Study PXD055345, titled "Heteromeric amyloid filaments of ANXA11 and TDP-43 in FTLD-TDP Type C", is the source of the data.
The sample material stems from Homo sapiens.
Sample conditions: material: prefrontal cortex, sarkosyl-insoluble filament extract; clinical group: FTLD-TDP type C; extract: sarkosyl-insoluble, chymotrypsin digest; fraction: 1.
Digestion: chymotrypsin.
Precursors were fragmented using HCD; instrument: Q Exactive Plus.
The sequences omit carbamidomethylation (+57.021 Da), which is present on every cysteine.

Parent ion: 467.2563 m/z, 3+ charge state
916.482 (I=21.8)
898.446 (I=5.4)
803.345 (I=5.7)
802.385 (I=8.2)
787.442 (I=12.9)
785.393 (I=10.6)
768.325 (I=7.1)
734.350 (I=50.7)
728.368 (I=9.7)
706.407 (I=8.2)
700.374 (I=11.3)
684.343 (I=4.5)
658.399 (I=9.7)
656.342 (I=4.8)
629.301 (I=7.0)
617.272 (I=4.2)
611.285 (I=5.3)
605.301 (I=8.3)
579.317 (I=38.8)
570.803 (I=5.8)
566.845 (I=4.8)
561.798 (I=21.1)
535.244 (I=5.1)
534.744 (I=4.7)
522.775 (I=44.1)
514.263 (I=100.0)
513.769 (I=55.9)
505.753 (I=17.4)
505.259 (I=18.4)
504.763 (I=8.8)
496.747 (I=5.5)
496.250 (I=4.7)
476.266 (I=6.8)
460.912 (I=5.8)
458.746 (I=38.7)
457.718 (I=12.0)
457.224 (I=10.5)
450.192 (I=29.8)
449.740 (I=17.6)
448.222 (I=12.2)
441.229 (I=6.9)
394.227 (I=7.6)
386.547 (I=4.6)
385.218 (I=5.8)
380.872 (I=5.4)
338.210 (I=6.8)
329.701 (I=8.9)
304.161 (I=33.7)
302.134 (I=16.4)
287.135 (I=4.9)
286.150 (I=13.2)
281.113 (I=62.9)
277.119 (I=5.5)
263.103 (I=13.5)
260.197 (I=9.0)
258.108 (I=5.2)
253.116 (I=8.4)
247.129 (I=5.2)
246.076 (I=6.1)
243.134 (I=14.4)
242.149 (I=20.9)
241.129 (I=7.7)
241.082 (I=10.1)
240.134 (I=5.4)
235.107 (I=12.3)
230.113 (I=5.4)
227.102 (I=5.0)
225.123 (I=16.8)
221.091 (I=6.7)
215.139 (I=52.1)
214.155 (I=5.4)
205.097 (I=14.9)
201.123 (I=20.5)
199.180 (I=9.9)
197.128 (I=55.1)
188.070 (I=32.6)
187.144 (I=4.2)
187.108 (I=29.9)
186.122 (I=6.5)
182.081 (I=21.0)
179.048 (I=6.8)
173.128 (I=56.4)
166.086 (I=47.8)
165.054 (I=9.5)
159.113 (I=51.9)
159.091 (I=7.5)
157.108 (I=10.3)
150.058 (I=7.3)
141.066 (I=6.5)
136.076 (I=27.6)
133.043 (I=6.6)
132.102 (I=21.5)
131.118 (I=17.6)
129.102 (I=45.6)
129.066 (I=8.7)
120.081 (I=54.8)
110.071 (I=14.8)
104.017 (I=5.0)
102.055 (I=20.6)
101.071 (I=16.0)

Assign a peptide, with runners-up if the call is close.
ELLQEENRQKL
Estimated probability: 0.99
Competing matches: none

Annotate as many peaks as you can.
imm. Q (101.071); a(1)+ (102.055); y(1)+ (132.102); a(2)+ (215.139); b(2)-H2O+ (225.123); b(2)+ (243.134); y(2)+ (260.197); y(5)++ (329.701); b(3)-H2O+ (338.210); y(6)-H2O++ (385.218); y(9)+++ (386.547); y(6)++ (394.227); y(7)-H2O++ (449.740); y(7)++ (458.746); y(8)-H2O++ (513.769); y(8)-NH3++ (514.263); y(8)++ (522.775); y(9)-NH3++ (570.803); y(9)++ (579.317); y(5)+ (658.399); y(6)+ (787.442); y(7)+ (916.482)